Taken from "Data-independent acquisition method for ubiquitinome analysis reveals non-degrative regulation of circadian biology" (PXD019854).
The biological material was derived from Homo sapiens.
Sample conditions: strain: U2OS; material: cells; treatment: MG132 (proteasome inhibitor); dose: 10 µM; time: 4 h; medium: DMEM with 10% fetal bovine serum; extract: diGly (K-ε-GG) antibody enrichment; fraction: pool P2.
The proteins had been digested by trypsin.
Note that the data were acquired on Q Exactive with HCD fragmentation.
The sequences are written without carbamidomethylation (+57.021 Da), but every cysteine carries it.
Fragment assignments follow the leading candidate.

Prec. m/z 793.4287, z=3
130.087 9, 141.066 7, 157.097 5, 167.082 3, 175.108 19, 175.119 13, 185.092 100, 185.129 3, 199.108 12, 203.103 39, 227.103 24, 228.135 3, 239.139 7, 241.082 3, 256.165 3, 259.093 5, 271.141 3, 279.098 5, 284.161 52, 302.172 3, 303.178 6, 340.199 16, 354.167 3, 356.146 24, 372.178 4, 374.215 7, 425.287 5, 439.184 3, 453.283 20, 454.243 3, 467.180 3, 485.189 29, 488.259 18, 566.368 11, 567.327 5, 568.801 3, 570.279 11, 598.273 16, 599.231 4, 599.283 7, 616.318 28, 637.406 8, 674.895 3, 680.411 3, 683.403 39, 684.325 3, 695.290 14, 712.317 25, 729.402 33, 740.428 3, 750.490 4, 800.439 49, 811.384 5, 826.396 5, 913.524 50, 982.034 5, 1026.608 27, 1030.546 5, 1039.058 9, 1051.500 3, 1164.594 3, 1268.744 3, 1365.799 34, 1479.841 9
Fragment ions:
175.119,y1
303.178,y2
374.215,y3
488.259,y4
616.318,y5
729.402,y6
800.439,y7
913.524,y8
1026.608,y9
1268.744,y10
1365.799,y11
683.403,y11++
1479.841,y12
740.428,y12++
1039.058,y17++
203.103,b2
302.172,b3
674.895,y11-NH3++
1030.546,y17-NH3++
185.092,b2-H2O
284.161,b3-H2O
175.108,a2
185.129,int(LA)
199.108,int(PE-CO)
227.103,int(PE)
228.135,int(LN)
241.082,int(EE-H2O)
259.093,int(EE)
340.199,int(PK[GG])
354.167,int(EEL-H2O)
356.146,int(PEE)
372.178,int(EEL)
453.283,int(PK[GG]I)
454.243,int(NPK[GG])
485.189,int(PEEE)
566.368,int(PK[GG]IL)
567.327,int(LNPK[GG])
598.273,int(PEEEL)
637.406,int(PK[GG]ILA)
712.317,int(PEEELN)
750.490,int(PK[GG]ILAL)
Best hit: TTVPEEELNPK[GG]ILALQNAQR - confident
Molecular formula: C102H172N30O35 | Bonds covered: 14 of 19 | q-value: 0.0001 | Source protein: Hypoxia-inducible factor 1-alpha (HIF1A, Q16665) | Organism: Homo sapiens | Measured neutral mass: 2377.264 Da | Order not shown by the fragments: P4-L8